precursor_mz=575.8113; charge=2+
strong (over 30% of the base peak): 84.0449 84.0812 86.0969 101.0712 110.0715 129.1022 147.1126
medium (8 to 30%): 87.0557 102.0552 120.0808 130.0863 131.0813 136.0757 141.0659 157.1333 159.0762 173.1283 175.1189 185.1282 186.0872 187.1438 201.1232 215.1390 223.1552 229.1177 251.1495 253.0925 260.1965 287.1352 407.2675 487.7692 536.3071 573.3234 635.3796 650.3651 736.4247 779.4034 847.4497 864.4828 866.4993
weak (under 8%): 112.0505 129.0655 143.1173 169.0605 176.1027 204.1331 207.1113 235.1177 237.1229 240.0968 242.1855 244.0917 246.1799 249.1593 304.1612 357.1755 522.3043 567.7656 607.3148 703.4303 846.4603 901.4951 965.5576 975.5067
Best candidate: TGQQTVEFLK
Confidence: confident, 99%
Elemental formula: C51H83N13O17
Share of listed intensity explained: 64%
Protein: Large ribosomal subunit protein bL9m (mrpl9, A8E5P5)
Neutral mass: 1149.608 Da
Residues whose order the peaks leave open: T1-G2
Assigned peaks: 84.0449 -> Imm-E-H2O, 84.0812 -> Imm-K-NH3, 86.0969 -> Imm-L/I, 101.0712 -> Imm-Q, 102.0552 -> Imm-E, 120.0808 -> Imm-F, 129.1022 -> y1-H2O, 130.0863 -> y1-NH3, 131.0813 -> a2, 141.0659 -> b2-H2O, 147.1126 -> y1, 159.0762 -> b2, 173.1283 -> internal TV-CO, 186.0872 -> internal GQ, 201.1232 -> internal TV, 229.1177 -> internal VE, 242.1855 -> y2-H2O, 260.1965 -> y2, 287.1352 -> b3, 407.2675 -> y3, 487.7692 -> y8-H2O++, 536.3071 -> y4, 635.3796 -> y5, 736.4247 -> y6, 847.4497 -> y7-NH3, 864.4828 -> y7, 975.5067 -> y8-NH3

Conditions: Biological source: Danio rerio. Peptides were produced with trypsin as the protease. The mass spectrometer was Q Exactive.